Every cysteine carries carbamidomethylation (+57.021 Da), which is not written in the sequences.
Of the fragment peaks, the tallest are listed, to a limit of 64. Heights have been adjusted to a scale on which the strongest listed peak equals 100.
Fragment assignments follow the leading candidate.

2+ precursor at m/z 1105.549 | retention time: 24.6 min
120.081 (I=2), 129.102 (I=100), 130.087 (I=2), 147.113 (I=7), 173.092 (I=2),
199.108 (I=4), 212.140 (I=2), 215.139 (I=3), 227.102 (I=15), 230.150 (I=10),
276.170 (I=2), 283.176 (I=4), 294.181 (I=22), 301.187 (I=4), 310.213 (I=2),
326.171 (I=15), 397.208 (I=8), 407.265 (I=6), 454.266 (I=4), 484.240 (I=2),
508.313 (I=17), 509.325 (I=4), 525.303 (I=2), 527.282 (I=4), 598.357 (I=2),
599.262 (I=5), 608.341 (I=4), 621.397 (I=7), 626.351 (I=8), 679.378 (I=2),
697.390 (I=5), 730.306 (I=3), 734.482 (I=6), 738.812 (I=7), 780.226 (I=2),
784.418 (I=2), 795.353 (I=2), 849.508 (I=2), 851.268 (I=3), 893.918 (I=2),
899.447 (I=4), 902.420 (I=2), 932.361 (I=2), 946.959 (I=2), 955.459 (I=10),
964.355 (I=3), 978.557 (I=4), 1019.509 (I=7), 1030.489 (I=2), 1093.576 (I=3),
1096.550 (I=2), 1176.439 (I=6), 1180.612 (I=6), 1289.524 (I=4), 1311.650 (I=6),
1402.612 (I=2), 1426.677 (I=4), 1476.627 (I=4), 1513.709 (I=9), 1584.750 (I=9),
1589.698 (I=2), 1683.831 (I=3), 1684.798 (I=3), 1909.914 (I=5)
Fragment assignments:
mz,ion
129.102,y1-H2O
294.181,y2
508.313,y4
227.102,internal PE
326.171,internal PEV
230.150,internal TK
955.459,y17++
1584.750,y14
1513.709,y13
626.351,b6
397.208,internal PEVA
621.397,y5
738.812,b14++
147.113,y1
1019.509,y18++
407.265,y3
1180.612,y10
1311.650,y11
734.482,y6
697.390,b7
1909.914,y17
283.176,b3-H2O
1476.627,b14
1426.677,y12
608.341,b6-H2O
978.557,y8
899.447,b9
301.187,b3
527.282,b5
199.108,internal PE-CO
454.266,internal KPEV
1093.576,y9
215.139,internal IT
276.170,y2-H2O
598.357,a6
679.378,b7-H2O
1589.698,b15
120.081,imm F
849.508,y7
484.240,internal PEVAS
130.087,y1-NH3
1096.550,precursor-H2O++
784.418,b8
1030.489,b10
795.353,b15++
212.140,internal TK-H2O
173.092,b2
902.420,b17++
Candidate sequences:
#1 ATKPEVASDMSDEDIITIFK (99%)
Modifications: none | Formula: C96H156N22O35S | Monoisotopic mass: 2209.0824 Da | Backbone bonds with an ion: 17 of 19 | Source protein: Cell division control protein 53 (CDC53, Q12018) | Location: 450-469 | Order taken from the database: A1-T2, P4-E5

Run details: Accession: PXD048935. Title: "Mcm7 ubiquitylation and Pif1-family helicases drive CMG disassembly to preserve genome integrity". Organism: Saccharomyces cerevisiae. Experimental condition: strain: W303 background; material: cell extract immunoprecipitate; time: mid S-phase; extract: IgG immunoprecipitation, gel lane cut into 40 slices. The proteins had been digested by trypsin. Acquisition was done on Orbitrap Exploris 480.